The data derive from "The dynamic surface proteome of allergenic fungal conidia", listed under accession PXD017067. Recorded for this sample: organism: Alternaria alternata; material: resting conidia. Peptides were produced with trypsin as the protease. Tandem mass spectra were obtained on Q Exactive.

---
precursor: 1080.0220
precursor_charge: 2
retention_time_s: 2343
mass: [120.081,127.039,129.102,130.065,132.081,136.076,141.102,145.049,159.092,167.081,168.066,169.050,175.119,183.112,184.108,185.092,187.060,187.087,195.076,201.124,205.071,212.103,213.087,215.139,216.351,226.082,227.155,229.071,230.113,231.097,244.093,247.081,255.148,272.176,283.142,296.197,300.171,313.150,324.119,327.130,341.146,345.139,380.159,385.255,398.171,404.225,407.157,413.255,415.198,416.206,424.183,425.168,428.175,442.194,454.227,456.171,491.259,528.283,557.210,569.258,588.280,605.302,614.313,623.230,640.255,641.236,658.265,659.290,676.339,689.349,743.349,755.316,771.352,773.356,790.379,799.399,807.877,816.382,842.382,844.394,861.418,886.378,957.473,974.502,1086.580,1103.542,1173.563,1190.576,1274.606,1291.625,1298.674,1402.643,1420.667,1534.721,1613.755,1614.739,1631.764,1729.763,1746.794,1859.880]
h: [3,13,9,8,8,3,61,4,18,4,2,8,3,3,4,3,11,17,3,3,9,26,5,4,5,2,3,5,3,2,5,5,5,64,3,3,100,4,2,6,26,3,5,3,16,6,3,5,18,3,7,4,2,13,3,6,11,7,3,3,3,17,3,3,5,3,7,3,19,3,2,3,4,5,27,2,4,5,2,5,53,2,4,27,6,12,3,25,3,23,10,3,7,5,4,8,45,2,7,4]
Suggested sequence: IWLDPNETSEIANANSRQT
Reliability: 99%
PTMs: none | Molecular formula: C91H143N27O34 | Calculated monoisotopic mass: 2158.0291 Da | Error: +0.2 ppm | Intensity explained: 67% | Cleavages seen: 15 of 18 | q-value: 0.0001 | Peptide ends: one end was not made by the enzyme | Order not fixed by the main ion series: I1-W2, R17-T19
Peak assignments: b2+ (300.171); a2+ (272.176); y8+ (861.418); y15+ (1631.764); y7+ (790.379); y9+ (974.502); internal PN (212.103); internal PNE (341.146); y11+ (1190.576); y12+ (1291.625); y6+ (676.339); internal WLD (415.198); W immonium (159.092); y5+ (605.302); internal PNET (442.194); y10+ (1103.542); y4+ (491.259); y15-NH3+ (1614.739); y16+ (1746.794); b4+ (528.283); y13+ (1420.667); internal PNETSE (658.265); internal DPNE (456.171); internal DPN (327.130); y3+ (404.225); internal NE (244.093); y15++ (816.382); y7-NH3+ (773.356); y14+ (1534.721); b3+ (413.255); y8-NH3+ (844.394); internal DP (213.087); internal PN-CO (184.108); y15-H2O+ (1613.755); y15-NH3++ (807.877); y17+ (1859.880); y9-NH3+ (957.473); internal DP-CO (185.092); y5-NH3+ (588.280); y12-NH3+ (1274.606); y2-H2O+ (230.113); internal NET (345.139); y16-NH3+ (1729.763); internal NE-H2O (226.082); y2-NH3+ (231.097)